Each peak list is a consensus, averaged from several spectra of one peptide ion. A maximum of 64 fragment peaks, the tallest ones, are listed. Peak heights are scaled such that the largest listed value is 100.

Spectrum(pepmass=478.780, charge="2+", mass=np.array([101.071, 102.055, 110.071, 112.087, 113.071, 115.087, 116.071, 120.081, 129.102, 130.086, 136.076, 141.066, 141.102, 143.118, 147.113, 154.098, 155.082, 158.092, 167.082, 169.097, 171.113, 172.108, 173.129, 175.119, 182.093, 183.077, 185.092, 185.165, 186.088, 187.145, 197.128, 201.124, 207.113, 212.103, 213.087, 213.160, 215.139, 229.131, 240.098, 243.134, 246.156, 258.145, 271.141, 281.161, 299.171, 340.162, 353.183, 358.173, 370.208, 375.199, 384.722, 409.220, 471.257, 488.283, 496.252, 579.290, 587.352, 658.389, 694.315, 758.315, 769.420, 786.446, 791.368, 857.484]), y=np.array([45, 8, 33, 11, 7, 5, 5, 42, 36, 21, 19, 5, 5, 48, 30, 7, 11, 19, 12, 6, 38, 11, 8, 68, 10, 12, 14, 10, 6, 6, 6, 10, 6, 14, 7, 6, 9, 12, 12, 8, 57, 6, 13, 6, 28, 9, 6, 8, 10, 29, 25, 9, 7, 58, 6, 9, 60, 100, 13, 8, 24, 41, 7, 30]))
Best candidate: VAQAVIEAR [very high, 99%]
Mods: none | Monoisotopic mass: 955.5451 Da | Bonds covered: 8 of 8 | Source protein: Elongation factor G (fusA, P0A6M8) | Taxon: Escherichia coli
Fragment matches: 175.119 is y1 +R; 246.156 is y2 +A; 375.199 is y3 +E; 488.283 is y4 +I; 587.352 is y5 +V; 658.389 is y6 +A; 786.446 is y7 +Q; 857.484 is y8 +A; 171.113 is b2 +VA; 299.171 is b3 +Q; 370.208 is b4 +A; 158.092 is y1-NH3; 229.131 is y2-NH3; 358.173 is y3-NH3; 471.257 is y4-NH3; 769.420 is y7-NH3; 384.722 is y7-H2O++; 281.161 is b3-H2O; 353.183 is b4-NH3; 143.118 is a2; 185.165 is internal VI-CO; 213.160 is internal VI; 215.139 is internal IE-CO; 243.134 is internal IE; 271.141 is internal AQA; 101.071 is immonium Q; 102.055 is immonium E; 112.087 is immonium R-NH3

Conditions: In terms of species, the sample is from Escherichia coli. Fragmentation was carried out by HCD.